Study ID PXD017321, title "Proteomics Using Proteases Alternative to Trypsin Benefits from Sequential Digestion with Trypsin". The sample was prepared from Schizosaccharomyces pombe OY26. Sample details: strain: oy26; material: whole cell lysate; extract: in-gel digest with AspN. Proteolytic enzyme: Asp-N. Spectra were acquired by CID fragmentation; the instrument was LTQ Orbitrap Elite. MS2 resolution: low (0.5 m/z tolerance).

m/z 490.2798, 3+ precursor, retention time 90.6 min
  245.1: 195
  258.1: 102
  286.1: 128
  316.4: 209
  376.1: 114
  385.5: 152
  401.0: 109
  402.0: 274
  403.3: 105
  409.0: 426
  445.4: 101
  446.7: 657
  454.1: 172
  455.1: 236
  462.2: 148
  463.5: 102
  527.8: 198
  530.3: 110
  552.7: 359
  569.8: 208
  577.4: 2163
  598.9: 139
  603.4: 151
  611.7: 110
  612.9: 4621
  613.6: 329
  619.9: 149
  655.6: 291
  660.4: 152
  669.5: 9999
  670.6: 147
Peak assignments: 316.4 y3 +ALL, 613.6 y11(2+), 577.4 b10(2+), 612.9 b11(2+) +A, 409.0 b11(3+), 669.5 b12(2+) +L
Proposed sequence: DKKVEDPEIVALL, 0.90
PTMs: none
Chemical formula: C66H113N15O22
Calculated mass: 1467.8185 Da
Precursor error: -0.6 ppm
Explained intensity: 79%
Backbone bonds with an ion: 4 of 12
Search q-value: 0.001
Neutral mass: 1467.818 Da
Termini: one end was not made by the enzyme
Order taken from the database: D1-K2, K3-V10